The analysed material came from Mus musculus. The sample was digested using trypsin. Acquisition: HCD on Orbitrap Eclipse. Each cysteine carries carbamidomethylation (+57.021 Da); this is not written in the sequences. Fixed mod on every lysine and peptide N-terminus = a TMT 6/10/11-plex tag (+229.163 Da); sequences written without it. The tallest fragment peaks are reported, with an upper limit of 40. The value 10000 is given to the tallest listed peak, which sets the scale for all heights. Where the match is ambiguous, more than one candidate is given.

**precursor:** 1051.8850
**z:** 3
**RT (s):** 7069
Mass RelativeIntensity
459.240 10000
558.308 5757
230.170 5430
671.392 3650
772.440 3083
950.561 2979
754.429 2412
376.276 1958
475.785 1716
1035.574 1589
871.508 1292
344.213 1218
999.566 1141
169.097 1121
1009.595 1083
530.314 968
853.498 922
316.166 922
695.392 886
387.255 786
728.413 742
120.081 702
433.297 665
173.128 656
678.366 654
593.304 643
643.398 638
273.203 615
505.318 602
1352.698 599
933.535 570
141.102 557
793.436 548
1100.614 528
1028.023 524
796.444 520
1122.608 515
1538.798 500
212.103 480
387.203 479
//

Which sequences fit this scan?
NDVITVQTPAFAESVTEGDVRW[Trp->Kynurenin]EK
Confidence in the match: fairly confident, 90%

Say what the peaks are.
  120.081 imm F
  141.102 int PA-CO
  169.097 int PA
  230.170 tag ion
  316.166 int PAF
  344.213 b1
  376.276 y1
  387.203 int PAFA
  459.240 b2
  475.785 y5^2
  505.318 y2
  530.314 a3
  558.308 b3
  643.398 a4
  671.392 b4
  678.366 y3-NH3
  695.392 y3
  754.429 b5-H2O
  772.440 b5
  853.498 b6-H2O
  871.508 b6
  933.535 y5-NH3
  950.561 y5
  999.566 b7
  1100.614 b8
  1122.608 y7
  1352.698 y9
  1538.798 y11

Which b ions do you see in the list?
b1, b2, b3, b4, b5, b6, b7 and b8.